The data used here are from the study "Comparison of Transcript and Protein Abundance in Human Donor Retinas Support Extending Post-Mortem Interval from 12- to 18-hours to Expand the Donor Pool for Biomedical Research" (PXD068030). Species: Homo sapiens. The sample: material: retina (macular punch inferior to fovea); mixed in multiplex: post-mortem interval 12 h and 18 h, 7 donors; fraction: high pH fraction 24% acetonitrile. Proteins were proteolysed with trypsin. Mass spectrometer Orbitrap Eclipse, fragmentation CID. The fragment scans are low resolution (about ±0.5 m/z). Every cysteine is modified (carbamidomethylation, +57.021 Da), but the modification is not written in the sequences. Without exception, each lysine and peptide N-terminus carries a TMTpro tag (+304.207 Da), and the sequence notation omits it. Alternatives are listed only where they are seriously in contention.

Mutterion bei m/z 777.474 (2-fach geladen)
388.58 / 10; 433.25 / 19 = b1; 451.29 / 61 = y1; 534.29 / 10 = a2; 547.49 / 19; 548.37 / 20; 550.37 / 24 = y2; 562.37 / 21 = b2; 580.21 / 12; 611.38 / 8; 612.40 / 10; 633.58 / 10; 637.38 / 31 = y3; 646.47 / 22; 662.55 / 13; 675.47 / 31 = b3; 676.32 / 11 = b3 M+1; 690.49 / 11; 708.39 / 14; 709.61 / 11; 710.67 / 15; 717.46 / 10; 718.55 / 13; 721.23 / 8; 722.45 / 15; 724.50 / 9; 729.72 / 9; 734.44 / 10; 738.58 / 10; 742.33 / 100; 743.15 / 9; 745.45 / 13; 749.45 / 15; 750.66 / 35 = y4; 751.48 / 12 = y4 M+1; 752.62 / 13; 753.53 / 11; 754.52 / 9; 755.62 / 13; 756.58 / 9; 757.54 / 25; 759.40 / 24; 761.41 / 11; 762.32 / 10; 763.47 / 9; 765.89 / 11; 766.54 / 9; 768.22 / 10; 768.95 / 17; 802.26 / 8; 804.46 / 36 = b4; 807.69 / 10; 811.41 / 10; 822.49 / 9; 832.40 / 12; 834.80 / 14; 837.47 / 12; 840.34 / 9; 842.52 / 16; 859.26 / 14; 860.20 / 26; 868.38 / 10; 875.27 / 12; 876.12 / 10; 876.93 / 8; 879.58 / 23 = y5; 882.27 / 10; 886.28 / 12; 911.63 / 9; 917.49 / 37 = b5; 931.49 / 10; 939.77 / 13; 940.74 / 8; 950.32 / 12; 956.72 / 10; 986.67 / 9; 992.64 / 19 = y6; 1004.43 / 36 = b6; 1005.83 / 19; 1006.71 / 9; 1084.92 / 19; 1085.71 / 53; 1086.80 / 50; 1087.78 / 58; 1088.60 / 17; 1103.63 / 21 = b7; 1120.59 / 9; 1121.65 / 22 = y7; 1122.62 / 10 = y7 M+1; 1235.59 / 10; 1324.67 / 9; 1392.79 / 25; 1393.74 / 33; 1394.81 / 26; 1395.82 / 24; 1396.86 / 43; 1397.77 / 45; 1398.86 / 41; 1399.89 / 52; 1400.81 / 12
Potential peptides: {"QELELSVK": 0.99}
Modifications: only the fixed ones
Chemical formula: C57[13C]14H122N12[15N]4O21
Theoretical neutral mass: 1552.9322 Da
Matched intensity: 25%
Bonds covered: 7 of 7
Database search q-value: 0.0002
From protein: UTP--glucose-1-phosphate uridylyltransferase (UGP2, Q16851)
Residues: 26-33
Protein's organism: Homo sapiens
Order not fixed by the main ion series: none